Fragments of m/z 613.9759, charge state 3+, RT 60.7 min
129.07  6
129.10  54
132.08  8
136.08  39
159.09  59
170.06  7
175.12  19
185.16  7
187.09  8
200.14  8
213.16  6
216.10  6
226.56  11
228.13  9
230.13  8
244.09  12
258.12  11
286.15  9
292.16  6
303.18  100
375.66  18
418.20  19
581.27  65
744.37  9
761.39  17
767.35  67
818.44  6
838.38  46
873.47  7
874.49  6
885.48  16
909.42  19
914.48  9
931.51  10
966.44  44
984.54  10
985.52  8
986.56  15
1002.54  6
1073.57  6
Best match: YKNLAGNLGAAWYDQR (confidence 99%)
PTMs: none; Elemental formula: C83H122N24O24; Calculated monoisotopic mass: 1838.9064 Da; Share of listed intensity explained: 77%; Bonds covered: 10 of 15; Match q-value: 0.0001; Observed mass: 1838.906 Da
What each peak is:
129.07: internal AG
136.08: Imm-Y
159.09: Imm-W
175.12: y1
200.14: internal NL-CO
216.10: internal DQ-CO
228.13: internal NL
230.13: internal AW-CO
244.09: internal DQ
258.12: internal AW
286.15: y2-NH3
292.16: b2
303.18: y2
375.66: y5-NH3++
418.20: y3
581.27: y4
744.37: b7-NH3
761.39: b7
767.35: y5
838.38: y6
909.42: y7
966.44: y8
1002.54: b10
1073.57: b11

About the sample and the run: Organism: Fervidobacterium pennivorans DSM 9078. Experimental condition: strain: DSM 9078; genome: CP003260. Enzyme used for proteolysis: trypsin. Analysis was carried out on Orbitrap Exploris 480.